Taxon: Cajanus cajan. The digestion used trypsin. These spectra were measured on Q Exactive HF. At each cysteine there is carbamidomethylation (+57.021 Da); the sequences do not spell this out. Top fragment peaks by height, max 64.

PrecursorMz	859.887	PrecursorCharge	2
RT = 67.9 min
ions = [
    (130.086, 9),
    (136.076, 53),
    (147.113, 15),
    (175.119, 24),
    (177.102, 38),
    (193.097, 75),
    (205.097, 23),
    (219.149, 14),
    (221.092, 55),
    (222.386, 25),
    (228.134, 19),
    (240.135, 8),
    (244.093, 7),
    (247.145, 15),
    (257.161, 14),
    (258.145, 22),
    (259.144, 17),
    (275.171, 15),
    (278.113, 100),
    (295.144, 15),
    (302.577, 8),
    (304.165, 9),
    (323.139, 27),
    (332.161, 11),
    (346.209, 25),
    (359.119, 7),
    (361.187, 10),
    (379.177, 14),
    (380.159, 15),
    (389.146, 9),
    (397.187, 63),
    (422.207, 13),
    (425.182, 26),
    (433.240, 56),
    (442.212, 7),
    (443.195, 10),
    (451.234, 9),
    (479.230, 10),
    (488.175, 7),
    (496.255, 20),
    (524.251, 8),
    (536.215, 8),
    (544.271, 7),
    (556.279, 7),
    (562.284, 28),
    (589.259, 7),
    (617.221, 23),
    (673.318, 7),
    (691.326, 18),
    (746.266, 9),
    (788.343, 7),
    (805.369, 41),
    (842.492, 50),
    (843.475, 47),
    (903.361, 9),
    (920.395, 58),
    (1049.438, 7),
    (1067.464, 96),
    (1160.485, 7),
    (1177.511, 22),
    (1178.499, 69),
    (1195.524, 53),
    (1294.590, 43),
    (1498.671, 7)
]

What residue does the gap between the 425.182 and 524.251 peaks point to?
The spacing comes out at 99.069. That corresponds to valine (V), residue mass 99.068.

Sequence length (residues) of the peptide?
It has 15 residues.

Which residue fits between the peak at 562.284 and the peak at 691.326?
The observed gap, 129.042, agrees with the residue mass of glutamate (E), 129.043.

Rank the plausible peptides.
GYGFVQFDNEESAQK
How sure: 99%

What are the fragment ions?
130.09 y1-NH3, 136.08 imm(Y), 147.11 y1, 177.10 internal GF-CO, 193.10 a2, 205.10 internal GF, 219.15 internal FV-CO, 221.09 b2, 228.13 internal VQ, 244.09 internal NE, 247.15 internal FV, 257.16 y2-H2O, 258.15 y2-NH3, 275.17 y2, 278.11 b3, 304.17 internal GFV, 346.21 y3, 359.12 internal DNE, 397.19 a4, 425.18 b4, 433.24 y4, 496.26 a5, 524.25 b5, 544.27 y5-H2O, 562.28 y5, 589.26 y10-H2O++, 673.32 y6-H2O, 691.33 y6, 788.34 y7-NH3, 805.37 y7, 903.36 y8-NH3, 920.40 y8, 1067.46 y9, 1177.51 y10-H2O, 1178.50 y10-NH3, 1195.52 y10, 1294.59 y11, 1498.67 y13

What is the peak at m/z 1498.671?
The m/z 1498.671 peak is y13, meaning the last 13 residues (GFVQFDNEESAQK), charge 1+.

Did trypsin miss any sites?
The peptide contains none.

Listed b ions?
b2, b3, b4 and b5.